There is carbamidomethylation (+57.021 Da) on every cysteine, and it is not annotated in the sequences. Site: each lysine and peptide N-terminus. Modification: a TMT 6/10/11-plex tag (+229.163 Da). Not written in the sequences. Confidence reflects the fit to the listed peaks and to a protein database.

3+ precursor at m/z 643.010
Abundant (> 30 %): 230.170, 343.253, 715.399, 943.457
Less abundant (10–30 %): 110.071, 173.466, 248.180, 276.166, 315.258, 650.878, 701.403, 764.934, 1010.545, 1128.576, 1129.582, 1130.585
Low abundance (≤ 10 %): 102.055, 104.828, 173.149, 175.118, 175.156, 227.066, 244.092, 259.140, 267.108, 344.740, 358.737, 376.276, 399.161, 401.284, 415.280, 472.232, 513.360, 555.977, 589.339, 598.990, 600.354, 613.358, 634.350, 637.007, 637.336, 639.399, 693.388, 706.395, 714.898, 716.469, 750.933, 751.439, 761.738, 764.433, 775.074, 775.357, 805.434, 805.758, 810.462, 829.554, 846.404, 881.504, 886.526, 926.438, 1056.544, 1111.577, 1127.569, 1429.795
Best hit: KELPSGETEVHEN
ID confidence: 98%
Explained intensity: 38%
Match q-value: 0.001
Protein's organism: Chaetomium thermophilum
Neutral mass: 1926.008 Da
Annotated peaks: 715.399 b9++ | 230.170 cleaved tag | 764.934 b10++ | 110.071 imm H | 650.878 b8++ | 399.161 y3+ | 600.354 b7++ | 358.737 b2++ | 706.395 b9-H2O++ | 415.280 b3++ | 637.336 parent-NH3+++ | 244.092 y2-H2O+ | 637.007 parent-H2O+++ | 1429.795 b9+ | 102.055 imm E | 829.554 b3+ | 716.469 b2+

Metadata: The sample is from Thermochaetoides thermophila. Recorded for this sample: strain: CGMCC 3.17990; material: mycelium; medium: CCM medium; time: 3 days growth; temperature: 30, 50 and 55 °C mixed in one TMT set; fraction: 2. The digesting enzyme was trypsin. Acquisition: HCD on Q Exactive Plus.